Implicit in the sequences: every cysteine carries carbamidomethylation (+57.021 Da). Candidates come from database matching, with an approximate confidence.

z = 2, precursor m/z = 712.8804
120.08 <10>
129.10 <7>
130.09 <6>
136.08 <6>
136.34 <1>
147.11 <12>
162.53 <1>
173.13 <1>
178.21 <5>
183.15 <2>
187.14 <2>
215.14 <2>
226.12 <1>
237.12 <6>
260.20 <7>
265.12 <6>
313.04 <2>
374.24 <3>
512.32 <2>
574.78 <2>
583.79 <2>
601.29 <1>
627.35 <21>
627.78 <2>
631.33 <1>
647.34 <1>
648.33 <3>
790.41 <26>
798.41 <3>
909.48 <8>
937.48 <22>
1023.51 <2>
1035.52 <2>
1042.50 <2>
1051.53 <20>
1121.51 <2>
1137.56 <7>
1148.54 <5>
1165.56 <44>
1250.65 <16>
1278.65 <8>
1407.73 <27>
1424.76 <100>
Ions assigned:
147.11,y1 +K
260.20,y2 +L
374.24,y3 +N
798.41,y6 +YFN
1042.50,y8 +ED
512.32,b4
627.35,b5 +D
790.41,b6 +Y
937.48,b7 +F
1051.53,b8 +N
1165.56,b9 +N
1278.65,b10 +L
129.10,y1-H2O
130.09,y1-NH3
1137.56,y9-H2O
1250.65,y10-H2O
1148.54,b9-NH3
574.78,b9-NH3²⁺
631.33,b10-NH3²⁺
909.48,a7
1424.76,precursor
120.08,immonium F
136.08,immonium Y
Call: RLIEDYFNNLK - 0.99
Modified residues: none; Molecular formula: C65H101N17O19; Theoretical neutral mass: 1423.7460 Da; Backbone bonds with an ion: 8 of 10; Order taken from the database: R1-I3

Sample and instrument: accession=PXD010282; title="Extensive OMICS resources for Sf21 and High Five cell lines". Species listed for the study: Spodoptera frugiperda and Trichoplusia ni. The proteins underwent trypsin digestion. Peaks come from MaxQuant's processed lists, in which most multiply charged fragments are given as 1+.